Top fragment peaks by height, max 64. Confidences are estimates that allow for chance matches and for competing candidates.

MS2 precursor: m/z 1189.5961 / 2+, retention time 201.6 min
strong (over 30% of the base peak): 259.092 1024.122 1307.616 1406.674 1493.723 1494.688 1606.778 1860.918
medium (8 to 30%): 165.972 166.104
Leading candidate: EEIFGPVLSVIEFEDAEEAVR - 0.90
Molecular formula: C107H164N24O37 | Precursor mass error: +3.7 ppm | Bond coverage: 5 of 20 | Species: Pseudomonas aeruginosa | Observed mass: 2377.178 Da | Residues the ladder does not order: I3-V7, I11-R21
Peaks accounted for: b2 at 259.092; y11 at 1307.616; y12 at 1406.674; y13 at 1493.723; y14 at 1606.778

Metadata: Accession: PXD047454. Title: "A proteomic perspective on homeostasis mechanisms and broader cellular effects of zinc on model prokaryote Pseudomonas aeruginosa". The sample comes from Pseudomonas aeruginosa PAO1. Recorded for this sample: material: cells; medium: M9 minimal medium; time: 16 h (mid-log phase). Proteins were digested with trypsin. Mass spectrometer used: Q Exactive.